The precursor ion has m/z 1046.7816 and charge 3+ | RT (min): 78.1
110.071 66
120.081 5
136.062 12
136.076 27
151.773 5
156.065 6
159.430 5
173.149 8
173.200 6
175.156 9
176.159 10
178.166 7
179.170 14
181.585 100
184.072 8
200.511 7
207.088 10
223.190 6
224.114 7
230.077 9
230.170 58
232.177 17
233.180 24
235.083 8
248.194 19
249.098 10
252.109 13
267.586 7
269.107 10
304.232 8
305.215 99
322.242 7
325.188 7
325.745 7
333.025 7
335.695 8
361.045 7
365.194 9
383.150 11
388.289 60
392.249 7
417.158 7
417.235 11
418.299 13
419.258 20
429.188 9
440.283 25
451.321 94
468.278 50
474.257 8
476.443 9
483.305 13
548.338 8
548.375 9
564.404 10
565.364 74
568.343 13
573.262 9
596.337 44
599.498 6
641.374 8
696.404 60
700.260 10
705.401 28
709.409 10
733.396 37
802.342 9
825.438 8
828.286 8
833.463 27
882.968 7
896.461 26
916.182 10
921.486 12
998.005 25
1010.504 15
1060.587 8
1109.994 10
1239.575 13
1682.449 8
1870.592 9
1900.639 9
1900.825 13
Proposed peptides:
- (tmtpro)-YQHYNNDS(ph)DNT(ph)FDLNHMNK(tmtpro) [very strong]
Intensity explained: 53%
Protein's organism: Plasmodium falciparum
Measured neutral mass: 3137.323 Da
Peak assignments: 305.22 whole tag, 451.32 y1, 565.36 y2, 110.07 immonium H, 696.40 y3, 468.28 b1, 596.34 b2, 733.40 b3, 705.40 a3, 136.08 immonium Y, 833.46 y4, 896.46 b4, 440.28 a1, 1010.50 b5, 568.34 a2, 1239.58 b7, 252.11 int(NH), 417.24 y4++, 383.15 int(NHM), 269.11 int(HM), 230.08 int(ND), 365.19 int(LNH), 429.19 int(QHY), 548.34 y2-NH3, 1060.59 y6, 474.26 y5++, 224.11 int(NH-CO), 120.08 immonium F

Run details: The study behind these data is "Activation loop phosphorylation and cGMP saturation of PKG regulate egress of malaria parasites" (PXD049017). Source organism: Plasmodium falciparum 3D7. Recorded for this sample: strain: 3D7; material: schizonts; treatment: compound 2 for 2 h then washout for 15 min; extract: phosphopeptides (SMOAC TiO2 and Fe-NTA), high pH reversed-phase fraction; tmt mix: PKG-GFP control, pkg T695A and pkg T695E lines (rapamycin treated), 3 biological x 2 technical replicates; fraction: 4. The proteins had been digested by trypsin. Instrument: Orbitrap Eclipse, HCD.